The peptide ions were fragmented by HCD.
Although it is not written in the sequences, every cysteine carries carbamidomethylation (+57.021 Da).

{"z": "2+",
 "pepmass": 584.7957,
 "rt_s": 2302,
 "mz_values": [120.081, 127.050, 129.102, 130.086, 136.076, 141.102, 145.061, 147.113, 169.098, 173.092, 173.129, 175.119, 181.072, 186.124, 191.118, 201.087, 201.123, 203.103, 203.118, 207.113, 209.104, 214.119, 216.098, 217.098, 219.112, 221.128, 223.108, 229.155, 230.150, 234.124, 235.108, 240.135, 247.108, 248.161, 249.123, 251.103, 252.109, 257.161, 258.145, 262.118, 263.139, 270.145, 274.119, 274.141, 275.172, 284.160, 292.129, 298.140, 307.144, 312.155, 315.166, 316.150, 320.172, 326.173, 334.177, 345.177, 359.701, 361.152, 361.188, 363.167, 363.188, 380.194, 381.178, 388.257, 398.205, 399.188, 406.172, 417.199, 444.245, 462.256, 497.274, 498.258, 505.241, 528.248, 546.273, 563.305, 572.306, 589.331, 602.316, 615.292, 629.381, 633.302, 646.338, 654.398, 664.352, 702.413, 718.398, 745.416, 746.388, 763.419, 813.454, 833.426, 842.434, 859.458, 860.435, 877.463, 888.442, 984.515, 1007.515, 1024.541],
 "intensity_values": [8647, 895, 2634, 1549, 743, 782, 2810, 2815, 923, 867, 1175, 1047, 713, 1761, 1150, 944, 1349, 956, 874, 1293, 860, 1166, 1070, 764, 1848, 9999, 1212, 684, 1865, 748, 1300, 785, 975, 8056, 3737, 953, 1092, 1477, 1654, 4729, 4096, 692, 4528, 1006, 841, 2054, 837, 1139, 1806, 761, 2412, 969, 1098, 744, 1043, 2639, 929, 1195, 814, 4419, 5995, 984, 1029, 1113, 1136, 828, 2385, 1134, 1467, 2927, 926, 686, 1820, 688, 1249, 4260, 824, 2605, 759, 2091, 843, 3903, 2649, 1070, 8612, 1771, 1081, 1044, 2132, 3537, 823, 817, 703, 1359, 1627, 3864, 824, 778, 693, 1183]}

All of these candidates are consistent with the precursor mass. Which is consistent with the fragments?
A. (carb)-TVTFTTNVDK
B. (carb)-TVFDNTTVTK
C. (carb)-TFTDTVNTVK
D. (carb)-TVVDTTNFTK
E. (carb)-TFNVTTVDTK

E
Matching the b and y ions to the spectrum gives 4 for A, 4 for B, 5 for C, 4 for D and 13 for E.

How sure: firm
Labelled peaks: F immonium = 120.081; y1-H2O+ = 129.102; y1-NH3+ = 130.086; b1+ = 145.061; y1+ = 147.113; internal VT-CO = 173.129; internal NV-CO = 186.124; internal VT = 201.123; internal TT = 203.103; internal NV = 214.119; y2-H2O+ = 230.150; internal FN-CO = 234.124; y2+ = 248.161; internal FN = 262.118; b2-H2O+ = 274.119; b2+ = 292.129; internal TVD-H2O = 298.140; internal NVT = 315.166; internal TVD = 316.150; y3-H2O+ = 345.177; internal FNV = 361.188; y3+ = 363.188; b3+ = 406.172; internal TTVD = 417.199; y4-H2O+ = 444.245; y4+ = 462.256; b4+ = 505.241; y5-NH3+ = 546.273; y5+ = 563.305; y6-H2O+ = 646.338; y6+ = 664.352; y7-H2O+ = 745.416; y7-NH3+ = 746.388; y7+ = 763.419; y8-H2O+ = 859.458; y8-NH3+ = 860.435; y8+ = 877.463; y9-NH3+ = 1007.515; y9+ = 1024.541